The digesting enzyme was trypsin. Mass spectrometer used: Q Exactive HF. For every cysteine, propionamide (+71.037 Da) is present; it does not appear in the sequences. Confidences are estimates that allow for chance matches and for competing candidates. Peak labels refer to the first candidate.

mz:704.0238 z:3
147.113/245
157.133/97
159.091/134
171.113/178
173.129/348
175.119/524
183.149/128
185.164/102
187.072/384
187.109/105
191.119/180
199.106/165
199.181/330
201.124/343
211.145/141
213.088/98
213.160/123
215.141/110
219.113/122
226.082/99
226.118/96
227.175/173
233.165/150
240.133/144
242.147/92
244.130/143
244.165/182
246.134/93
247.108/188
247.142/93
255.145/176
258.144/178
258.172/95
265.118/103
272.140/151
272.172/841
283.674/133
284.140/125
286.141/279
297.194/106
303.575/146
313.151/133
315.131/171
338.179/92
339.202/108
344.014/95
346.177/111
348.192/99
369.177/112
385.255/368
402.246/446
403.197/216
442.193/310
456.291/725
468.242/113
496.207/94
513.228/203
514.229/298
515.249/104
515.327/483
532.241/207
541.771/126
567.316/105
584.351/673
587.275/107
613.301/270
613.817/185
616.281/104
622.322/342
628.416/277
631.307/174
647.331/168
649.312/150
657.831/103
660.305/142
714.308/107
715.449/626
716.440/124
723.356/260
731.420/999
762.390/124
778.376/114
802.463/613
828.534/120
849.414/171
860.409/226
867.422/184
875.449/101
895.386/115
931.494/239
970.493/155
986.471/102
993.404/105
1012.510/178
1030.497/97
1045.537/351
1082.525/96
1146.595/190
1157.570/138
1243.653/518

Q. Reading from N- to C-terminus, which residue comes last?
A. Arginine, symbol R.

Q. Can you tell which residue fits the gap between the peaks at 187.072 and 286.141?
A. A gap of 99.069 fits valine (V), residue mass 99.068.

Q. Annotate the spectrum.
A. 175.119 = y1, 272.172 = y2, 385.255 = y3, 456.291 = y4, 584.351 = y5, 731.420 = y6, 802.463 = y7, 931.494 = y8, 1045.537 = y9, 1146.595 = y10, 1243.653 = y11, 622.322 = y11++, 657.831 = y12++, 187.072 = b2, 286.141 = b3, 649.312 = b6, 867.422 = b8, 255.145 = y2-NH3, 567.316 = y5-NH3, 613.817 = y11-NH3++, 532.241 = b5-H2O, 631.307 = b6-H2O, 778.376 = b7-H2O, 849.414 = b8-H2O, 258.144 = a3, 171.113 = int. PT-CO, 173.129 = int. TV-CO, 183.149 = int. LP-CO, 191.119 = int. FA-CO, 199.106 = int. PT, 201.124 = int. TV, 211.145 = int. LP, 219.113 = int. FA, 247.108 = int. YT-H2O, 247.142 = int. VF, 265.118 = int. YT, 313.151 = int. PTN, 315.131 = int. NEA, 348.192 = int. TVF, 442.193 = int. PTNE, 513.228 = int. PTNEA

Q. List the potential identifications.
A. EGVYTVFAPTNEAFQALPR - firm

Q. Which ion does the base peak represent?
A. What appears at m/z 731.420 is y6, namely the last 6 residues (FQALPR), charge 1+.

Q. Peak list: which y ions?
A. y1, y2, y3, y4, y5, y6, y7, y8, y9, y10, y11 and y12.

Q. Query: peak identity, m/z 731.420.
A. For m/z 731.420, the assignment is y6: the last 6 residues (FQALPR), charge 1+.